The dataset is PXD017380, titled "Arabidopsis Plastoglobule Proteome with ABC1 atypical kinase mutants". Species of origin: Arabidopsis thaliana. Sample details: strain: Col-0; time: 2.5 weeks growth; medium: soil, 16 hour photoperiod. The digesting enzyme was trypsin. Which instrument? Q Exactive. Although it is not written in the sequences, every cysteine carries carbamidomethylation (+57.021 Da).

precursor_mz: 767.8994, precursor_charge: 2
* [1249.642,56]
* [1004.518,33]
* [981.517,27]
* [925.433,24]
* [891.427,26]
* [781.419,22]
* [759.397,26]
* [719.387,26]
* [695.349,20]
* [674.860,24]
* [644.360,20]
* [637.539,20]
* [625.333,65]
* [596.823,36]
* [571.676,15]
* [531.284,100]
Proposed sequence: GEVGPNTVHIPTGEK
Conf.: high, 99%
Modified residues: none
Molecular formula: C66H107N19O23
Precursor mass error: +3.6 ppm
Intensity explained: 81%
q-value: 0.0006
Observed mass: 1533.784 Da
Order not fixed by the main ion series: G1-E2, P5-N6, T7-V8, P11-K15
Ion assignments: 531.284 (y5+), 625.333 (y12++), 1249.642 (y12+), 596.823 (y11++), 1004.518 (b10+), 981.517 (y9+), 759.397 (prec-NH3++), 891.427 (b9+), 674.860 (y13++), 781.419 (y7+), 644.360 (y6+)